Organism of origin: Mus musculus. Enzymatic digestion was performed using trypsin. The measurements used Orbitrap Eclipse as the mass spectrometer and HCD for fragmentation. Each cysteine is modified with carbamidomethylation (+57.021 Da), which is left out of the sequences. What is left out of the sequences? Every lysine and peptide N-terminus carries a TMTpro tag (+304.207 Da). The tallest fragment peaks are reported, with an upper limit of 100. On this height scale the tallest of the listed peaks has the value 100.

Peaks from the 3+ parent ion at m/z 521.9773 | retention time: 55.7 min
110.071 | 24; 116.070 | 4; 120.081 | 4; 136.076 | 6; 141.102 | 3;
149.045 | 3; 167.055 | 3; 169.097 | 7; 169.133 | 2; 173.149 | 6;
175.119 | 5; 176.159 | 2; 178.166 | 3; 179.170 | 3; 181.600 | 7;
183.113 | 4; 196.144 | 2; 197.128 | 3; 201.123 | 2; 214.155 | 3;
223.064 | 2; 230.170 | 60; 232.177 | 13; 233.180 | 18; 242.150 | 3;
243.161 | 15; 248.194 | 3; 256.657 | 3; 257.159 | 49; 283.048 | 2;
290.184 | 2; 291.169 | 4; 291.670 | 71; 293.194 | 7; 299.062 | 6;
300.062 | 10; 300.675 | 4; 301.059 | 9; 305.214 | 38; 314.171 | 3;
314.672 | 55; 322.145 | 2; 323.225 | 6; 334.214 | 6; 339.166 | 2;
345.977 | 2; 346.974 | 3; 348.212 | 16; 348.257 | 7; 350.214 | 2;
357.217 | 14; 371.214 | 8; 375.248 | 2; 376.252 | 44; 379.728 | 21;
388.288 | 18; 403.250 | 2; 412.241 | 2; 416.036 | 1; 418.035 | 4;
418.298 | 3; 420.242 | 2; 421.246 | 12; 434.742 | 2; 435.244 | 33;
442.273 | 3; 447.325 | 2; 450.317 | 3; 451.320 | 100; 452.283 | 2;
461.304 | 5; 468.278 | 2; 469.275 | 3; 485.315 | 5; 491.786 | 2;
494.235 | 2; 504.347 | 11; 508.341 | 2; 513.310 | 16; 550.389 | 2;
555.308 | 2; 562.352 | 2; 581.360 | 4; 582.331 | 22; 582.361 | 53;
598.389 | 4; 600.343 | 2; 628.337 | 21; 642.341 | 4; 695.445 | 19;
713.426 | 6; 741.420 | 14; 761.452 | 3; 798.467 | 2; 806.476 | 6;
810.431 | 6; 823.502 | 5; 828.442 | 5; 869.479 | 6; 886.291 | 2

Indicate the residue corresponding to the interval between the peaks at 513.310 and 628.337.
Difference 115.027, in line with serine (S) with formylation (residue mass 115.027).

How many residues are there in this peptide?
The peptide has 8 residues.

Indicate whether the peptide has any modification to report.
Yes, it carries formylation on S3.

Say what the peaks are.
y(1) +K 451.320 | y(2) +M 582.361 | y(3) +I 695.445 | y(4) +Q 823.502 | b(1) +A 376.252 | b(2) +H 513.310 | b(2)(2+) 257.159 | b(3) +S[+27.9949] 628.337 | b(3)(2+) 314.672 | b(4) +I 741.420 | b(4)(2+) 371.214 | b(5) +Q 869.479 | b(5)(2+) 435.244 | b(6)(2+) +I 491.786 | y(4)-17 806.476 | a(1) 348.257 | a(2) 485.315 | a(3) 600.343 | a(4) 713.426 | internal IQ-28 214.155 | internal IQ 242.150 | internal HS[+27.9949]IQ 494.235 | immonium H 110.071 | intact tag 305.214

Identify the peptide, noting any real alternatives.
AHS[+27.9949]IQIMK
Probability: 85%
Also possible: none